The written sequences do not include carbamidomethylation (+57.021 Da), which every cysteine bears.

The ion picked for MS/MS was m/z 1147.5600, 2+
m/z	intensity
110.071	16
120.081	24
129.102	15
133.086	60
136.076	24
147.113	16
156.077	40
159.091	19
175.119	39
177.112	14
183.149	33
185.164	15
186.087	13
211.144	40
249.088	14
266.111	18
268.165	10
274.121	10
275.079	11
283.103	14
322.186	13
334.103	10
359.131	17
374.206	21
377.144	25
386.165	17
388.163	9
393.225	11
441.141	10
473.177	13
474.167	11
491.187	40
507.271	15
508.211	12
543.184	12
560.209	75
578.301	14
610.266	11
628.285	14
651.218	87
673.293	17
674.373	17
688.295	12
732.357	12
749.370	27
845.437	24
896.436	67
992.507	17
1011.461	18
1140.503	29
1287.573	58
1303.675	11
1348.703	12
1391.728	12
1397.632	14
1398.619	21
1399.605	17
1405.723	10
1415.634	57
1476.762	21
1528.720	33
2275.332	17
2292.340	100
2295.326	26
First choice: MEETTPTVSLISCMHFVRR - less likely, 35%; IVPLYTEQLIDM(ox)AYEITEH - less likely, 5%
Precursor neutral mass: 2293.105 Da
Annotation, taking the likeliest candidate:
y1 +R: 175.119
y11: 1405.723
b4: 491.187
b4-H2O: 473.177
H immonium: 110.071
F immonium: 120.081

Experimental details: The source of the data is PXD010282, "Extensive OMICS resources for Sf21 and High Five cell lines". Organisms in this study: Spodoptera frugiperda and Trichoplusia ni. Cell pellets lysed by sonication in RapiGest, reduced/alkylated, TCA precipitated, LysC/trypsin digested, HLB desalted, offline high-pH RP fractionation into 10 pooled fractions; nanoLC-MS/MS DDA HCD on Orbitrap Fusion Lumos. Recorded for this sample: strain: Sf21; material: cells; extract: tryptic peptides, high pH reversed-phase prefractionated; method: MaxQuant Andromeda peak list, HCD FTMS. The sample was digested using trypsin. The peak lists were processed by MaxQuant, which moves fragments of known charge to their 1+ m/z.